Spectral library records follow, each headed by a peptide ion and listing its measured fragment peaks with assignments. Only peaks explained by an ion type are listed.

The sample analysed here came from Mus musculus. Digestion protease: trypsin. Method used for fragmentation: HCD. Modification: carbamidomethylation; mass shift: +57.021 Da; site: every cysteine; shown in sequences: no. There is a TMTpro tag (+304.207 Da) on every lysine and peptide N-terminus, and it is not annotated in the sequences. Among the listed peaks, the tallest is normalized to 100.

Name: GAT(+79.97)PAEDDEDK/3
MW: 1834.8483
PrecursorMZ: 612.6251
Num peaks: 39
141.10 3 PA-CO internal
169.10 4 PA internal
201.09 1 AE internal
203.07 3 DD-CO internal
217.08 4 ED-CO internal
226.16 1 y1 2+
227.07 5 ED-H2O internal
231.06 5 DD internal
245.08 6 ED internal
298.14 5 PAE internal
305.22 9 cleaved tag
342.09 6 EDD-H2O internal
360.10 3 EDD internal
362.24 8 b1
405.28 5 a2
413.17 3 PAED internal
433.27 13 b2
451.32 41 y1
516.31 100 b3-H3PO4
528.20 3 PAEDD internal
548.34 2 y2-H2O
566.35 42 y2
614.29 19 b3
677.38 7 y3-H2O
684.40 11 b5-H3PO4
695.39 14 y3
754.38 4 a5
782.38 8 b5
792.41 2 y4-H2O
810.42 12 y4
813.44 6 b6-H3PO4
907.43 3 y5-H2O
911.42 2 b6
925.45 15 y5
928.47 2 b7-H3PO4
1036.48 4 y6-H2O
1043.50 1 b8-H3PO4
1054.49 5 y6
1125.53 1 y7
Reliability: firm

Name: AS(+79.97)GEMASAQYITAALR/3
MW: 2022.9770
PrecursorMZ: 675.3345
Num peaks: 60
136.08 12 imm(Y)
141.07 2 AS-H2O internal
158.09 4 y1-NH3
159.08 10 AS internal
173.09 2 TA internal
175.09 2 MA-CO internal
175.12 16 y1
200.10 7 AQ internal
203.09 2 MA internal
244.13 5 TAA internal
249.16 5 YI-CO internal
264.13 4 QY-CO internal
271.18 6 y2-NH3
277.16 2 YI internal
287.14 5 SAQ internal
288.20 4 y2
292.13 3 QY internal
305.22 4 cleaved tag
342.21 5 y3-NH3
348.26 2 a1
357.21 4 ITAA internal
359.24 8 y3
360.19 3 YIT-H2O internal
363.17 2 AQY internal
376.25 9 b1
378.20 2 YIT internal
413.25 2 y4-NH3
430.28 14 y4
445.27 8 b2-H3PO4
450.20 2 SAQY internal
459.26 5 y8-H2O 2+
502.30 12 b3-H3PO4
514.30 2 y5-NH3
531.33 49 y5
600.27 2 b3
631.34 69 b4-H3PO4
644.41 53 y6
701.32 6 a4
729.32 100 b4
762.38 25 b5-H3PO4
807.47 64 y7
832.36 3 a5
833.42 14 b6-H3PO4
860.36 22 b5
917.52 3 y8-H2O
918.51 13 y8-NH3
920.45 6 b7-H3PO4
931.39 8 b6
935.53 39 y8
989.54 3 y9-NH3
991.49 5 b8-H3PO4
1000.41 8 b7-H2O
1006.57 18 y9
1071.45 4 b8-H2O
1075.59 2 y10-H2O
1076.58 4 y10-NH3
1093.60 24 y10
1119.54 4 b9-H3PO4
1164.64 8 y11
1217.52 3 b9
Reliability: firm

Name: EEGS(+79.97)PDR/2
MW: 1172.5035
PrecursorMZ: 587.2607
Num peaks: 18
112.09 1 imm(R-NH3)
158.09 1 y1-NH3
175.12 19 y1
273.12 2 y2-NH3
369.19 1 y3-H2O
370.17 2 y3-NH3
387.20 22 y3
434.26 5 b1
456.22 1 y4-H3PO4
513.24 6 y5-H3PO4
535.31 1 a2
538.27 100 prec-H3PO4 2+
563.30 5 b2
578.26 1 prec-H2O 2+
620.32 2 b3
642.29 4 y6-H3PO4
689.34 17 b4-H3PO4
901.42 7 b6-H3PO4
Reliability: firm

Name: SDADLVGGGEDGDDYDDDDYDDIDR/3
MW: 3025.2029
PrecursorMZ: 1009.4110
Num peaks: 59
115.05 2 GG internal
136.08 7 imm(Y)
158.09 1 y1-NH3
159.08 1 DA-CO internal
172.07 2 GGG internal
173.06 2 DG internal
175.12 19 y1
187.07 6 DA internal
227.07 1 ED-H2O internal
231.06 2 DD internal
244.09 2 GGE internal
245.08 1 ED internal
251.10 3 DY-CO internal
273.12 5 y2-NH3
279.10 2 DY internal
288.08 5 DGD internal
290.15 9 y2
301.11 3 GGGE internal
302.10 3 DAD internal
305.22 3 cleaved tag
346.09 1 DDD internal
359.12 2 GGED internal
392.25 3 b1
394.13 4 DDY internal
403.11 4 DGDD internal
403.23 17 y3
461.12 1 DDDD internal
507.27 12 b2
509.15 2 DDYD internal
518.26 20 y4
578.31 7 b3
633.28 9 y5
675.33 1 b4-H2O
693.34 100 b4
778.43 7 a5
788.41 2 b5-H2O
796.35 19 y6
806.42 65 b5
877.50 5 a6
887.48 2 b6-H2O
893.37 1 y7-H2O
894.35 1 y7-NH3
905.49 26 b6
911.38 14 y7
962.51 7 b7
1019.54 4 b8
1026.40 13 y8
1076.56 3 b9
1123.42 1 y9-H2O
1141.43 15 y9
1177.60 1 a10
1205.60 2 b10
1238.44 2 y10-H2O
1256.46 17 y10
1320.62 1 b11
1419.52 9 y11
1534.55 5 y12
1649.58 1 y13
1706.59 3 y14
Reliability: firm

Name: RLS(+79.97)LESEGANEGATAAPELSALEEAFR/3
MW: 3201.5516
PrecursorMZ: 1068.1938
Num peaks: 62
120.08 6 imm(F)
173.09 4 AT internal
175.12 14 y1
199.11 11 PE-CO internal
227.10 18 PE internal
305.21 8 cleaved tag
322.19 4 y2
322.21 10 b3-H3PO4 2+
340.19 9 PEL internal
378.76 4 b4-H3PO4 2+
393.23 11 y3
443.28 7 b5-H3PO4 2+
461.32 7 b1
492.27 5 b5 2+
522.27 12 y4
551.32 6 b7-H3PO4 2+
579.83 8 b8-H3PO4 2+
615.35 6 b9-H3PO4 2+
631.33 4 y11 2+
631.83 5 y11 2+ isotope
643.42 9 b3-H3PO4
651.31 6 y5
664.34 5 b9 2+
672.37 13 b10-H3PO4 2+
672.86 17 b10-H3PO4 2+ isotope
721.35 5 b10 2+
721.85 6 b10 2+ isotope
736.89 17 b11-H3PO4 2+
756.51 5 b4-H3PO4
764.40 9 y6
765.40 25 b12-H3PO4 2+
785.88 5 b11 2+
786.38 6 b11 2+ isotope
800.92 15 b13-H3PO4 2+
801.42 23 b13-H3PO4 2+ isotope
814.39 10 b12 2+
814.89 11 b12 2+ isotope
835.43 13 y7
849.91 7 b13 2+
851.44 15 b14-H3PO4 2+
851.94 23 b14-H3PO4 2+ isotope
885.55 5 b5-H3PO4
886.96 8 b15-H3PO4 2+
887.46 15 b15-H3PO4 2+ isotope
891.42 10 b14-H2O 2+
891.92 15 b14-NH3 2+
922.47 29 y8
926.94 4 b15-H2O 2+
927.44 6 b15-H2O 2+ isotope
983.53 3 b5
1035.55 24 y9
1101.62 5 b7-H3PO4
1164.59 10 y10
1229.68 4 b9-H3PO4
1261.65 100 y11
1332.68 24 y12
1333.69 25 y12 isotope
1403.72 16 y13
1504.77 10 y14
1505.77 11 y14 isotope
1632.83 4 y16
1633.83 7 y16 isotope
Reliability: firm